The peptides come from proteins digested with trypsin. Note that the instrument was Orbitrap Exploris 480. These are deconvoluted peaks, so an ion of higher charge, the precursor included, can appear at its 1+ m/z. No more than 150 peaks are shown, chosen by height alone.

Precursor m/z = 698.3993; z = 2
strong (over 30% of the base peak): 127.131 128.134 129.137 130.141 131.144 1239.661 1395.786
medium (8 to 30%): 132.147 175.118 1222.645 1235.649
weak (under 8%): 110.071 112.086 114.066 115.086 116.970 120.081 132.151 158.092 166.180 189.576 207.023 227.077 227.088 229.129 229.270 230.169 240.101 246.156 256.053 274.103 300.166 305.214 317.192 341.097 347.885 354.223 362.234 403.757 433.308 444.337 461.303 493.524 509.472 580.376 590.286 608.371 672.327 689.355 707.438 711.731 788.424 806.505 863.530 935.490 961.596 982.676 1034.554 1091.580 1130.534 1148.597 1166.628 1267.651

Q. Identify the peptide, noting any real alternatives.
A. (+304.21)-GVFVVGSEAAR, probability 99%

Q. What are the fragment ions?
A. imm. R-17 112.086; imm. F 120.081; tag reporter 127.131; tag reporter 128.134; tag reporter 129.137; tag reporter 130.141; tag reporter 131.144; tag reporter 132.147; tag reporter 132.151; y1-17 158.092; y1 175.118; y2-17 229.129; y2 246.156; internal-GSE 274.103; y3-17 300.166; intact tag 305.214; y3 317.192; b1 362.234; a2 433.308; b2 461.303; a3 580.376; y6 590.286; b3 608.371; y7-17 672.327; y7 689.355; b4 707.438; y8 788.424; b5 806.505; b6 863.530; y9 935.490; y10 1034.554; precursor 1395.786

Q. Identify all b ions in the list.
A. b1, b2, b3, b4, b5 and b6.